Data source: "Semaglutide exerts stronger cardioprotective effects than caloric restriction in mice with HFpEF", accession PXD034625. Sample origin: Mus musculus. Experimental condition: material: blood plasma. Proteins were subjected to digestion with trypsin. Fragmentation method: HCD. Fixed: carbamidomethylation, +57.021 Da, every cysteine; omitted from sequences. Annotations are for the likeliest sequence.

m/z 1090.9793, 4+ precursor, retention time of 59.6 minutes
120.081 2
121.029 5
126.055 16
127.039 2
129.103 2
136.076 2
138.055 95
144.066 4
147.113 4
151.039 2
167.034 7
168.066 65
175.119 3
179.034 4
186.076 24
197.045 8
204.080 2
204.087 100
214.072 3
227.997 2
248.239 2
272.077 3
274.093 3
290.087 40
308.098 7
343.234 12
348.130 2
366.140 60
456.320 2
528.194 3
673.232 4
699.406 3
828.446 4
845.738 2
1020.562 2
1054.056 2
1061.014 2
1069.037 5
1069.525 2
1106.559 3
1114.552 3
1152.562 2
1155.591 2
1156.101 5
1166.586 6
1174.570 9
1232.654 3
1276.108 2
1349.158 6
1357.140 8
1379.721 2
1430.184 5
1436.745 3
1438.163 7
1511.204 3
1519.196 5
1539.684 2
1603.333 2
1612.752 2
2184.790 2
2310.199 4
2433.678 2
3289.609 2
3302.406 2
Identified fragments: y1 +K = 147.113, y3 +PV = 343.234, y4 +I = 456.320, y6 +QD = 699.406, y7 +E = 828.446, y11 = 1232.654, y12 +F = 1379.721, y13 +G = 1436.745, y1-H2O = 129.103, oxonium HexNAc fragment = 138.055, oxonium HexNAc fragment = 144.066, oxonium HexNAc-2H2O = 168.066, oxonium HexNAc-H2O = 186.076, oxonium HexNAc = 204.087, oxonium NeuGc-H2O = 290.087, oxonium NeuGc = 308.098, oxonium HexHexNAc = 366.140, oxonium Hex2HexNAc = 528.194, Y0^2 = 1054.056, Y1^2 = 1155.591, Y1 = 2310.199, imm F = 120.081, Y1^2 isotope = 1156.101
Top candidate: LTN[+2253.7776]QTLGFSFAVEQDIPVK
Match probability: 0.90
Mods: an N-glycan of composition HexNAc4Hex7NeuGc1 on N3; Calculated monoisotopic mass: 4359.8773 Da; Intensity explained: 74%; Cleavages seen: 8 of 18; Protein match: Pregnancy zone protein (Pzp, Q61838); Location: 1441-1459; Precursor neutral mass: 4359.888 Da